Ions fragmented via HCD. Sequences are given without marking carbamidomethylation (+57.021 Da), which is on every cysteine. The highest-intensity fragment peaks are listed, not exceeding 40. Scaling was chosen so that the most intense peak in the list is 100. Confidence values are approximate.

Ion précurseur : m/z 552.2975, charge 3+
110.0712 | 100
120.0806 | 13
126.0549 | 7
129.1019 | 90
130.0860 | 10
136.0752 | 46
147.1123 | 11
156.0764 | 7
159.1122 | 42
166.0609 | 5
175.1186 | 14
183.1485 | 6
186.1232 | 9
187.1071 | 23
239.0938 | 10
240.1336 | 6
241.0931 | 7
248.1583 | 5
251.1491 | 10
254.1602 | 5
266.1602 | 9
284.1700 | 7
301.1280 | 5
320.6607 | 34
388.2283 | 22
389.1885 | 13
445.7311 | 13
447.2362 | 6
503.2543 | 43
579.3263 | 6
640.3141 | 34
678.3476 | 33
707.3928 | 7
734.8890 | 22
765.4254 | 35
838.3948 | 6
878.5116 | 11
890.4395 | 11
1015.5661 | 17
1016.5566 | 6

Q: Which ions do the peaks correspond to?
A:
y1	175.1186
y3	388.2283
y4	503.2543
y5	640.3141
y5²⁺	320.6607
y6²⁺	389.1885
y7²⁺	445.7311
y11²⁺	678.3476
y12²⁺	734.8890
b2	187.1071
b7	765.4254
b8	878.5116
b9	1015.5661
a2	159.1122
LH internal	251.1491
PR internal	254.1602
PRPDL internal	579.3263
immonium H	110.0712

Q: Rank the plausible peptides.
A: SVLPRPDLHHDVNR
P(correct): 0.99

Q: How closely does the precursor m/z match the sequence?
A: We calculate m/z 552.2973, so the error is +0.4 ppm.

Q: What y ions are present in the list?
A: y1, y3, y4, y5, y6, y7, y11 and y12.